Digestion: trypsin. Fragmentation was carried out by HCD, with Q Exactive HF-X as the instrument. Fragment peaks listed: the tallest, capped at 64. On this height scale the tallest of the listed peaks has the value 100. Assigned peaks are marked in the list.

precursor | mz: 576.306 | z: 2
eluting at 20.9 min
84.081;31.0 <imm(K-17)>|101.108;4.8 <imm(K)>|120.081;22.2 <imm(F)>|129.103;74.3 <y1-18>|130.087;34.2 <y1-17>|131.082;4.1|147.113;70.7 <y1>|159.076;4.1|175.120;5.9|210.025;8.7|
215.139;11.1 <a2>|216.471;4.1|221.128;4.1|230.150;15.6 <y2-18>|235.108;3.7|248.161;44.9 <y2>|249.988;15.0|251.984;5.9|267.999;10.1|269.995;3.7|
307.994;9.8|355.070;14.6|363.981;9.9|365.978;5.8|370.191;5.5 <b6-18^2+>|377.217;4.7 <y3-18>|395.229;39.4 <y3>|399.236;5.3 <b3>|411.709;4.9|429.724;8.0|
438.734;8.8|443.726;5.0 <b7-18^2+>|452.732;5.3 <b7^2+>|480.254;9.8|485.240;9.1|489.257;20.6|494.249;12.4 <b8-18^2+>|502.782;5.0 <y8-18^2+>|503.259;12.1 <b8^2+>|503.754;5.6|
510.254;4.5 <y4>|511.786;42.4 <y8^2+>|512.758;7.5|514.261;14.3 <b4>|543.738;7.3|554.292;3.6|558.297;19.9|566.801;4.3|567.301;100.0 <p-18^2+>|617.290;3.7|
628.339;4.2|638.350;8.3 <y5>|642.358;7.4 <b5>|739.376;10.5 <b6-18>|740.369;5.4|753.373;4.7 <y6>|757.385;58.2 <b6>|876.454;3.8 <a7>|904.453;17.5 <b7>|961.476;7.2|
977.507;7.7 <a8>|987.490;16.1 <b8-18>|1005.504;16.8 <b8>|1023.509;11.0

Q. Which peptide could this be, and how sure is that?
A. EIRDKDFTK 0.99